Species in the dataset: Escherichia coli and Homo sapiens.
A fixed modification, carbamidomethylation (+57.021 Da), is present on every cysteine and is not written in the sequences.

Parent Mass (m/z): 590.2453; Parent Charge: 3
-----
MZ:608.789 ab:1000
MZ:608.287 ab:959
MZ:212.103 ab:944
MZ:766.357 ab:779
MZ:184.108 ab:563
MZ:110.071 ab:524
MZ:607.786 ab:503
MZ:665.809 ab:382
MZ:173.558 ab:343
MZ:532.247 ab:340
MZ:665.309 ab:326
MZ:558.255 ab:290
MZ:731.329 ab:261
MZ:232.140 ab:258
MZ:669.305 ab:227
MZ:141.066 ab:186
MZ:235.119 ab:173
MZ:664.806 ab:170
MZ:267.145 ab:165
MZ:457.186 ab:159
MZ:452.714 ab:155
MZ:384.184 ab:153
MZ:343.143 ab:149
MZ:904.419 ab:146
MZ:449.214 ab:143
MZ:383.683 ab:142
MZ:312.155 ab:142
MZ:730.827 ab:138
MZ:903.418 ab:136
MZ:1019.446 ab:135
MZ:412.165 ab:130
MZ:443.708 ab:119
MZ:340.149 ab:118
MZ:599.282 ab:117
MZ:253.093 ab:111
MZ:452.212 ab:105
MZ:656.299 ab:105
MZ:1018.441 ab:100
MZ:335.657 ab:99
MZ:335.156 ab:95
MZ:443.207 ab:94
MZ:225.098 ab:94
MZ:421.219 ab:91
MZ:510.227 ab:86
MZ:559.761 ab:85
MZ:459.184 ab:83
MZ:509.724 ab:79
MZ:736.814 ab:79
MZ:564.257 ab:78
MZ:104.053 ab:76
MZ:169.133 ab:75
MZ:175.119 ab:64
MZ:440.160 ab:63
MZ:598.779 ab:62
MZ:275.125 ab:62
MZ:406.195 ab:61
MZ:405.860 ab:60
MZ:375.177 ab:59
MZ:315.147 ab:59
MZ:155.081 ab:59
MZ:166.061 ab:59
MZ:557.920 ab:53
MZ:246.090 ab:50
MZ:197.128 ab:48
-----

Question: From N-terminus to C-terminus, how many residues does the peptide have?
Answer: A total of 17 residues.

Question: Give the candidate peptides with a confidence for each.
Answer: GT(ph)AMNPVDHPHGGGEGR
Confidence: confident, 99%
Other contenders: n/a

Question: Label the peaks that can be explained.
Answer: M immonium at 104.053, H immonium at 110.071, b2-H3PO4 at 141.066, internal-PV-CO at 169.133, y1 at 175.119, internal-PV at 197.128, b3-H3PO4 at 212.103, internal-DH-CO at 225.098, y2 at 232.140, internal-HP at 235.119, internal-MN at 246.090, internal-DH at 253.093, internal-PVD at 312.155, y7++ at 335.156, b4-H3PO4 at 343.143, y8++ at 383.683, y9-H2O++ at 443.207, internal-PVDH at 449.214, y9++ at 452.212, b5-H3PO4 at 457.186, y10++ at 509.724, y10++ M+1 at 510.227, y6 at 532.247, y12++ at 607.786, y13-NH3++ at 656.299, y13++ at 664.806, y7 at 669.305, y8 at 766.357, y9 at 903.418, y9 M+1 at 904.419, y10 at 1018.441

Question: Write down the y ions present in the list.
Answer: y1, y2, y6, y7, y8, y9, y10, y12 and y13.

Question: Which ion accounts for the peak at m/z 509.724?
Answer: The ion y10++ gives the peak at m/z 509.724; it corresponds to the last 10 residues (DHPHGGGEGR), charge 2+.